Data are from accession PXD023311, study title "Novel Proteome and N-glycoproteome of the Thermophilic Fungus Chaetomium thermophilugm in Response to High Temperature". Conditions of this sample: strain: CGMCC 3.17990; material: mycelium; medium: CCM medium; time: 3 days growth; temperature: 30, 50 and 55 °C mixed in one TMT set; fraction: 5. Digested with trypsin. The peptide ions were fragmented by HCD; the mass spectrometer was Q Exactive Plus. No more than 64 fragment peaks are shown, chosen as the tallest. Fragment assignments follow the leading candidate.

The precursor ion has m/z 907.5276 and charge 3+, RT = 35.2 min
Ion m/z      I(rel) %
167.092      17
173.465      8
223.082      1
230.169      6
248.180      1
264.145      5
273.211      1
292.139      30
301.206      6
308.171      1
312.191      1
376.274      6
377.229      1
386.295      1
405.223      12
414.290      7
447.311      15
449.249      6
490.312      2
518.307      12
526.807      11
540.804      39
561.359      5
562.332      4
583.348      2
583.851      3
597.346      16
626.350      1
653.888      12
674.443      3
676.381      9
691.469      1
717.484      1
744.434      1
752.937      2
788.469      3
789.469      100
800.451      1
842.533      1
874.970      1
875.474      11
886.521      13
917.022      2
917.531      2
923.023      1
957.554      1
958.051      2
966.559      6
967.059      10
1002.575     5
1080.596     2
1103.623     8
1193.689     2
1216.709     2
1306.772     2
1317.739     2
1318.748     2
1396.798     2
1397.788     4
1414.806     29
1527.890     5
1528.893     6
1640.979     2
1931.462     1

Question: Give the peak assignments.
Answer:
789.469: b5
540.804: b7 2+
292.139: int PH[Carbamidomethyl]
1414.806: y11
597.346: b8 2+
447.311: y2
886.521: b6
653.888: b9 2+
518.307: int PH[Carbamidomethyl]LL
405.223: int PH[Carbamidomethyl]L
967.059: b15 2+ iso1
676.381: y4
1103.623: y8
414.290: b2
1528.893: y12 iso1
230.169: cleaved tag
376.274: y1
966.559: b15 2+
301.206: b1
1527.890: y12
561.359: b3
1002.575: y7
264.145: int PH[Carbamidomethyl]-CO
1397.788: y11-NH3
674.443: b4
1640.979: y13
1216.709: y9
1306.772: b9
917.531: b14 2+ iso1
1080.596: b7
1193.689: b8
1396.798: y11-H2O
958.051: b15-NH3 2+
752.937: b11 2+
917.022: b14 2+
386.295: a2
957.554: b15-H2O 2+
626.350: int PTLTNV
273.211: a1
312.191: int LPT
308.171: int H[Carbamidomethyl]L

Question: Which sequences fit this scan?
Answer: [TMT6plex]-AIFLDPH[Carbamidomethyl]LLPTLTNVLNDAK[TMT6plex]
Confidence: fairly confident, 90%

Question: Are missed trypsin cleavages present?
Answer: None present.

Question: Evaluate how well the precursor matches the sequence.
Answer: The theoretical m/z is 907.5299, which gives an error of -2.5 ppm.

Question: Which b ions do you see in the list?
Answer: b1, b2, b3, b4, b5, b6, b7, b8, b9, b11, b14 and b15.